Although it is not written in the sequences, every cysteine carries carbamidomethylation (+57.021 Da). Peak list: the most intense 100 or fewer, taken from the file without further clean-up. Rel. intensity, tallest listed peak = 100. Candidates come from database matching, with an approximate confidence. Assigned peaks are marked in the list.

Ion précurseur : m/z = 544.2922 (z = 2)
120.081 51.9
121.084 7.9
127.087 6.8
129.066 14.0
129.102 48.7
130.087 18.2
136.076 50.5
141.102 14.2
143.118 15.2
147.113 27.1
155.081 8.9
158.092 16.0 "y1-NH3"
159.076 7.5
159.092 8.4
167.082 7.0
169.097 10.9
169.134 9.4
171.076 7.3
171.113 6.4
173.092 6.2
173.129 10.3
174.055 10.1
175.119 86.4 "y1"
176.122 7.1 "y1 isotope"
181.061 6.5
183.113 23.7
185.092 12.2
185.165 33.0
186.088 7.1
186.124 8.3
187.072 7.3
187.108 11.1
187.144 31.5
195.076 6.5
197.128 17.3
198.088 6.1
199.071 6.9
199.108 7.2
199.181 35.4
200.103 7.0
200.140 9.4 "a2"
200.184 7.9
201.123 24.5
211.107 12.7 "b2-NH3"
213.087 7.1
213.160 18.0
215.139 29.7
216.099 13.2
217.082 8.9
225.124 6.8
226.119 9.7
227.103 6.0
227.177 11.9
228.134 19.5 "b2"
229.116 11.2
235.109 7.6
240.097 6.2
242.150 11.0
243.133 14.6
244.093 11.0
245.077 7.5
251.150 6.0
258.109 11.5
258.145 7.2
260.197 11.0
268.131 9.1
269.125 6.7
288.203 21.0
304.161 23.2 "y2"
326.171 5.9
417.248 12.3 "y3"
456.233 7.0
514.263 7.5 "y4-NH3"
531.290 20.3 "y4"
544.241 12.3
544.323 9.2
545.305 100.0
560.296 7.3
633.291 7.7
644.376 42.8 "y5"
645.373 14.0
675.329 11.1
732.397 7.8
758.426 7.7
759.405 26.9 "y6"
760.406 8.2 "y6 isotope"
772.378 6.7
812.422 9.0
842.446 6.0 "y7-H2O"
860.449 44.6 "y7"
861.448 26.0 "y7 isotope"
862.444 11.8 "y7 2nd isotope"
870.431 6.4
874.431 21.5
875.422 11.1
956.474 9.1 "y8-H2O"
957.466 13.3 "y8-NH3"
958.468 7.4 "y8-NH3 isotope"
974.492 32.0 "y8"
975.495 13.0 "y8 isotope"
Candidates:
1. INTDLNLER	99%
Modifications: none; Monoisotopic mass: 1086.5669 Da; Mass error: +2.7 ppm; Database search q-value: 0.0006; From protein: Myosin-9 (MYH9, P35579); Residues: 1762-1770; Species: Homo sapiens; Precursor neutral mass: 1086.570 Da; Order not fixed by the main ion series: none

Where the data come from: Sample from Homo sapiens. The study examines how the glycosyltransferase MGAT1 controls CD73 glycosylation, dimerization and membrane translocation, driving immune evasion in triple-negative breast cancer. For the proteomics, Flag-tagged MGAT1 and its binding partners were immunopurified from MDA-MB-468 cells, with wild-type cells as the control, and identified by LC-MS/MS. The sample: strain: MDA-MB-468; material: cell lysate; extract: anti-Flag immunopurification, on-bead digest. Protease used: trypsin. Instrument = Q Exactive Plus; fragmentation = HCD.